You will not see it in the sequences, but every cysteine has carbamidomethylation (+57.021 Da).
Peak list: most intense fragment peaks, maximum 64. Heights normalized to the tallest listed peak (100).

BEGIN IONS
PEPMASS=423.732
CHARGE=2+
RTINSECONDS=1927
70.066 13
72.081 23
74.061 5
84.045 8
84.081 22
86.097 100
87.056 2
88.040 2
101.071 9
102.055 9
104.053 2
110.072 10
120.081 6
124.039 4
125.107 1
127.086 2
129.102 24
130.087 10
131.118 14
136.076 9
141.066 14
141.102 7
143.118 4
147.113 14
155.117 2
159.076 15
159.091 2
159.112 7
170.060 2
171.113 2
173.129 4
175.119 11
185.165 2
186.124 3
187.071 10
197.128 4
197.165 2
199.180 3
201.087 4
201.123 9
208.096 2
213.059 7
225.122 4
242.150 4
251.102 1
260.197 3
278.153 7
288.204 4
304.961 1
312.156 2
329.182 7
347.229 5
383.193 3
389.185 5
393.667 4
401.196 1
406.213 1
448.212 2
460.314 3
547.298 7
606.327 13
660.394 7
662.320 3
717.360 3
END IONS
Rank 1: GEAEISIK
Est. probability: 0.98
Modifications: none; Monoisotopic mass: 845.4494 Da; Explained intensity: 47%; Backbone bonds with an ion: 5 of 7; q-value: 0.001; From protein: glycine--tRNA ligase (DPMN_058679, A0A9D4C2M6); Location: 362-369; Order not shown by the fragments: G1-E2, A3-E4
Marked peaks:
ion	m/z
y1	147.113
y2	260.197
y3	347.229
y4	460.314
y6	660.394
b2	187.071
y1-H2O	129.102
y1-NH3	130.087
a2	159.076
E-H2O immonium	84.045
K-NH3 immonium	84.081
L/I immonium	86.097
E immonium	102.055

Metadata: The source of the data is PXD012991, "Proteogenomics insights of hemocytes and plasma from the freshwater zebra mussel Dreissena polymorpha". The sample was sourced from Dreissena polymorpha. Protein cleavage by trypsin. Acquisition instrument: Q Exactive.